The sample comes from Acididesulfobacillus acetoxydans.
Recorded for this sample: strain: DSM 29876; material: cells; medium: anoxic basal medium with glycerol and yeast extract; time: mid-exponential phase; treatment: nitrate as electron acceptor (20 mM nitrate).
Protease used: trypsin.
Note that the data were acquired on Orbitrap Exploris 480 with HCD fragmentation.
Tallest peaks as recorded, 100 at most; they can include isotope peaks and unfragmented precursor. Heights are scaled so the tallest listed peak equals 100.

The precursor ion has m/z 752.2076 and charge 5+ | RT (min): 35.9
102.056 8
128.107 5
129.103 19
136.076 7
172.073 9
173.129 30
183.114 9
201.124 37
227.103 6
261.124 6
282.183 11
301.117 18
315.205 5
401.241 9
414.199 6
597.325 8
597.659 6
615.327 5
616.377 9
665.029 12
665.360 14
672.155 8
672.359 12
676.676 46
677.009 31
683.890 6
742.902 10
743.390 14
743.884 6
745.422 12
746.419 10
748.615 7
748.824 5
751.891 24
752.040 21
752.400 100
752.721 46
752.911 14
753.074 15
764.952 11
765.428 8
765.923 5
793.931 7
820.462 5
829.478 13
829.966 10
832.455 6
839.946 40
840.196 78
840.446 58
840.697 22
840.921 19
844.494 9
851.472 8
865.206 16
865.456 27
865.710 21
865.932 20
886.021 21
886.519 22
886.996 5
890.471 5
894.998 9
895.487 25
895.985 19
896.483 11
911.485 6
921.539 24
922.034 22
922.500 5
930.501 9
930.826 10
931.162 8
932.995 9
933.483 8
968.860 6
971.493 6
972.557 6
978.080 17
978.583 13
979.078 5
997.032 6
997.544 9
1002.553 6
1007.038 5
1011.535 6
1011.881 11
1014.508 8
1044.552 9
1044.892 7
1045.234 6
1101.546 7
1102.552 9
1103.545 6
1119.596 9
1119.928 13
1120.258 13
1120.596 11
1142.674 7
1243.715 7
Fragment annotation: 616.38 y5, 745.42 y6 +E, 844.49 y7 +V, 1002.55 y9 +SA, 793.93 y15++, 922.50 y17++ +KE, 615.33 y17+++, 911.49 y25+++, 930.50 y26+++ +G, 1119.60 y31+++, 201.12 b2 +VT, 401.24 b4 +VT, 183.11 b2-H2O, 282.18 b3-H2O, 173.13 a2, 748.62 precursor-H2O^5, 102.06 immonium E, 136.08 immonium Y, 1119.93 y31+++ isotope, 1120.26 y31+++ 2nd isotope, 1120.60 y31+++ 3rd isotope
ID: VTVTPEVELGAYKGLQVEKEAAVVDESAVEAELKR
Confidence: good, 90%
Mass error: +4.9 ppm
Observed mass: 3756.002 Da
Order not fixed by the main ion series: V1-T2, V3-T4, P5-L9, A11-E18, K19-E20, A21-E26, S27-A28, A31-R35